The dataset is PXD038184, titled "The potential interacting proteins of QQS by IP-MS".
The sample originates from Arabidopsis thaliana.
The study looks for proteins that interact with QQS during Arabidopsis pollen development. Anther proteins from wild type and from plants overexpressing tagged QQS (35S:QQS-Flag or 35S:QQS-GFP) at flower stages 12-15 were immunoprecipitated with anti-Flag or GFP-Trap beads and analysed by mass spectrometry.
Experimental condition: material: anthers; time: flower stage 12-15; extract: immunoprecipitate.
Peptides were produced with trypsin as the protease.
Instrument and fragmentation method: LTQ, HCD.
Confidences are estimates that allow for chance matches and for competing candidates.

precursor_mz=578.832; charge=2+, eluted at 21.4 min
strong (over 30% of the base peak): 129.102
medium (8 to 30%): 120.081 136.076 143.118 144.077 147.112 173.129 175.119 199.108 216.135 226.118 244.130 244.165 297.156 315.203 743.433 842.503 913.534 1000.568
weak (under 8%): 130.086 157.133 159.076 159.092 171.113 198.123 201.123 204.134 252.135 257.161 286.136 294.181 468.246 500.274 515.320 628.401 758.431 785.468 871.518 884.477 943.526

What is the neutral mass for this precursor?
That works out to 1155.649 Da: (m/z − 1.00728) × 2.

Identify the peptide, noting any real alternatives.
(cam)-VSAVDLSLAPK (prob. 85%); alternatively something unlisted (prob. 15%)

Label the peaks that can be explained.
147.11,y(1)
244.17,y(2)
315.20,y(3)
515.32,y(5)
628.40,y(6)
743.43,y(7)
842.50,y(8)
913.53,y(9)
1000.57,y(10)
244.13,b(2)
130.09,y(1)-NH3
226.12,b(2)-H2O
297.16,b(3)-H2O
129.10,a(1)
216.14,a(2)
143.12,AV-CO internal
159.08,SA internal
171.11,AV internal
173.13,LS-CO internal
201.12,LS internal